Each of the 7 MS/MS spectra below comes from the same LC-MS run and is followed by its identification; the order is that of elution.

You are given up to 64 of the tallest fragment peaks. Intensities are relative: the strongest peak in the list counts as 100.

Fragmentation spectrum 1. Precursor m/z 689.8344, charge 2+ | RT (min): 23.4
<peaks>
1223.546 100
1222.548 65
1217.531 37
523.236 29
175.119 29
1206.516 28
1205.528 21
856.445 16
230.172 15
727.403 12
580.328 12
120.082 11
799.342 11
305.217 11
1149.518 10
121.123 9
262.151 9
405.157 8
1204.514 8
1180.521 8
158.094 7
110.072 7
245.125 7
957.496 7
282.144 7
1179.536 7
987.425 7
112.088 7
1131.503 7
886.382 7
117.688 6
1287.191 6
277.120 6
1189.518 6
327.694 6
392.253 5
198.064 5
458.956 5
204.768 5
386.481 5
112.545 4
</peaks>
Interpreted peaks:
ion	m/z
y1	175.12
y2	262.15
y4	523.24
y6	799.34
y7	886.38
y8	987.43
b1	392.25
b3	580.33
b4	727.40
b5	856.45
b6	957.50
y1-17	158.09
y2-17	245.13
y3-17	405.16
R-17 immonium	112.09
F immonium	120.08
intact tag	305.22
Proposed sequence: [+304.2071]-STSFETC[+57.0215]SR
P(correct): 99%
Other contenders: -
PTMs: a TMTpro tag on the N-terminus and carbamidomethylation on C7 | Order not shown by the fragments: none

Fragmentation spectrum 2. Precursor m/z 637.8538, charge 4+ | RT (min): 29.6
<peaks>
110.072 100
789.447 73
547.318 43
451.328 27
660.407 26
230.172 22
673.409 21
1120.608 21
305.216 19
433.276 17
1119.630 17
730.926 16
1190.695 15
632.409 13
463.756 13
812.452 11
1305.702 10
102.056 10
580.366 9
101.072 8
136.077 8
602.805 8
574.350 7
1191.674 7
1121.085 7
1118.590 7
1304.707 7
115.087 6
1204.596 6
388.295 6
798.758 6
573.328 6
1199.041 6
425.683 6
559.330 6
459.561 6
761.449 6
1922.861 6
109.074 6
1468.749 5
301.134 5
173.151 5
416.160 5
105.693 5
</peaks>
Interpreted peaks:
ion	m/z
y1	451.33
y2	580.37
y6^2	673.41
b1	433.28
b2	547.32
b3	660.41
b4	789.45
b5^2	463.76
a3	632.41
a4	761.45
internal-HY	301.13
Q immonium	101.07
E immonium	102.06
H immonium	110.07
Y immonium	136.08
intact tag	305.22
Proposed sequence: [+304.2071]-QNLEHYNGK[+304.2071]EFEK[+304.2071]
P(correct): 90%
Other contenders: -
PTMs: a TMTpro tag on the N-terminus, a TMTpro tag on K9 and a TMTpro tag on K13 | Order not shown by the fragments: Y6-N7, G8-F11

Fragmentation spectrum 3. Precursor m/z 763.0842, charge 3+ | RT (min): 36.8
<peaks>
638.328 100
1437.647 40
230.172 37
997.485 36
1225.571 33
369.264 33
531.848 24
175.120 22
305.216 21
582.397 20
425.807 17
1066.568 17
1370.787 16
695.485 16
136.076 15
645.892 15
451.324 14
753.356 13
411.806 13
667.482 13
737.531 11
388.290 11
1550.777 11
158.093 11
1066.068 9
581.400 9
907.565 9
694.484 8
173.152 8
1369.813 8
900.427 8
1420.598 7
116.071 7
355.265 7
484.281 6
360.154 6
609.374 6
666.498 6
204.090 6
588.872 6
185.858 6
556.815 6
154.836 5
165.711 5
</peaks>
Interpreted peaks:
ion	m/z
y1	175.12
y6	638.33
y7	753.36
y8	900.43
y9	997.49
y11	1225.57
y13	1437.65
b1	737.53
b1^2	369.26
b2^2	425.81
b4^2	531.85
b5^2	588.87
b6^2	645.89
y1-17	158.09
b7-18	1369.81
b7-17	1370.79
Y immonium	136.08
intact tag	305.22
Proposed sequence: [+304.2071]-K[+304.2071]IPDNNPFDATAGYR
P(correct): 99%
Other contenders: -
PTMs: a TMTpro tag on the N-terminus and a TMTpro tag on K1 | Order not shown by the fragments: P3-D4, A10-Y14

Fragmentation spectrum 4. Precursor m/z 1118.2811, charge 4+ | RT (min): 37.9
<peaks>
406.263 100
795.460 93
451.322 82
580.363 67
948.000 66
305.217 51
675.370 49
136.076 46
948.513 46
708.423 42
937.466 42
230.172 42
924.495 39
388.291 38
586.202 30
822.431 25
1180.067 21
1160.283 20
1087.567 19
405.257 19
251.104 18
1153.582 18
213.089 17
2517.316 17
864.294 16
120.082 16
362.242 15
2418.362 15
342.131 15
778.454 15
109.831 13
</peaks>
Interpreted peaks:
ion	m/z
y1	451.32
y2	580.36
y3	708.42
y4	795.46
y5	924.50
y6	1087.57
b1	406.26
b4	675.37
b5	822.43
internal-PD	213.09
internal-PDE	342.13
internal-PDEED	586.20
F immonium	120.08
Y immonium	136.08
intact tag	305.22
Proposed sequence: [+304.2071]-TPGDFNYAYQK[+304.2071]PENAAGSPDEEDYDYESQEK[+304.2071]
P(correct): 90%
Other contenders: -
PTMs: a TMTpro tag on the N-terminus, a TMTpro tag on K11 and a TMTpro tag on K31 | Order not shown by the fragments: P2-D4, N6-D25

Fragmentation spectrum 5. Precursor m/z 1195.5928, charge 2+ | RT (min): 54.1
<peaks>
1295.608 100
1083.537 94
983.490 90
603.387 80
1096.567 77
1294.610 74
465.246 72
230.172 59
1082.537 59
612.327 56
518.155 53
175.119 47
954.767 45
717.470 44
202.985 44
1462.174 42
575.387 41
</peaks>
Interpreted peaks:
ion	m/z
y1	175.12
y9	1082.54
y11	1294.61
b1	465.25
b5	983.49
b6	1096.57
y11+i	1295.61
Proposed sequence: [+304.2071]-C[+57.0215]FIEEIPDETMVIGNYR
P(correct): 90%
Other contenders: -
PTMs: a TMTpro tag on the N-terminus and carbamidomethylation on C1 | Order not shown by the fragments: F2-E5, P7-D8, E9-Y16

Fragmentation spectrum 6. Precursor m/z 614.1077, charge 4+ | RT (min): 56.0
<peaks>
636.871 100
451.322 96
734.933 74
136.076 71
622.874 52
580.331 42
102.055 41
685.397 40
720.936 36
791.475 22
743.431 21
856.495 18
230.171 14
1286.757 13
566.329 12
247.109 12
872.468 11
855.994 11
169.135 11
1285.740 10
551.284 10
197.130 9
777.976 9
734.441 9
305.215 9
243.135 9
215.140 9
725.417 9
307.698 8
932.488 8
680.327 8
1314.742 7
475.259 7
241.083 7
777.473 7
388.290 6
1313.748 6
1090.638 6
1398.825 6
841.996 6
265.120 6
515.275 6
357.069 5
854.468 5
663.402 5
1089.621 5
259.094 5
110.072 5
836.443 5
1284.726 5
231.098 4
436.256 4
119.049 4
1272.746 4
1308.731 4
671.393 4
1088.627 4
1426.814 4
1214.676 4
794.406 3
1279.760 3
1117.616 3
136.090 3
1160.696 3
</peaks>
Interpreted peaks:
ion	m/z
y1	451.32
y2^2	307.70
y3	743.43
y4	872.47
b1	436.26
b2	551.28
b3	680.33
b5^2	475.26
b7^2	580.33
b8	1272.75
b8^2	636.87
b9^2	685.40
b10^2	734.93
b11^2	791.48
b12^2	855.99
y3-18	725.42
y4-18	854.47
b5-17	932.49
b6-17^2	515.28
internal-PV-28	169.14
internal-PV	197.13
internal-EL-28	215.14
internal-EE-28	231.10
internal-EE-18	241.08
internal-EL	243.14
internal-EE	259.09
E immonium	102.06
Y immonium	136.08
intact tag	305.22
b12^2+i	856.50
Proposed sequence: [+304.2071]-MDELRPLIPVLEEYK[+304.2071]
P(correct): 99%
Other contenders: -
PTMs: a TMTpro tag on the N-terminus and a TMTpro tag on K15 | Order not shown by the fragments: L4-R5, P6-L7

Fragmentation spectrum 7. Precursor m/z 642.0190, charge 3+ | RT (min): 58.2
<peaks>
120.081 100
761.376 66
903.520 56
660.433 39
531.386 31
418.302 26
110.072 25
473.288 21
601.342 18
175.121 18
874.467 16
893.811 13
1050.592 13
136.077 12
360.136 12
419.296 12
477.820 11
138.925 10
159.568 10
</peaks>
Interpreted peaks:
ion	m/z
y1	175.12
y4	473.29
y5	601.34
y6	761.38
y7	874.47
b1	418.30
b2	531.39
b3	660.43
b6	903.52
b7	1050.59
internal-C[+57.0215]QA	360.14
F immonium	120.08
Proposed sequence: [+304.2071]-LLEAGDFIC[+57.0215]QALNR
P(correct): 99%
Other contenders: -
PTMs: a TMTpro tag on the N-terminus and carbamidomethylation on C9 | Order not shown by the fragments: A4-D6, A11-N13

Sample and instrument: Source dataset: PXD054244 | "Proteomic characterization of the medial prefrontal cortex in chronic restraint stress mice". Taxonomy: Mus musculus. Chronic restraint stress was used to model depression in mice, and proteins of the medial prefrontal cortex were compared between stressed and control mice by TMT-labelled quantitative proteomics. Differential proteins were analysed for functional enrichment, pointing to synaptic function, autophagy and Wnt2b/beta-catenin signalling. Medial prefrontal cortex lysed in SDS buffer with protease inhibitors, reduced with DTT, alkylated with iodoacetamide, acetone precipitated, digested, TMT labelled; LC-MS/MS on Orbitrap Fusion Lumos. enzyme=trypsin. The mass spectrometer was Orbitrap Fusion Lumos.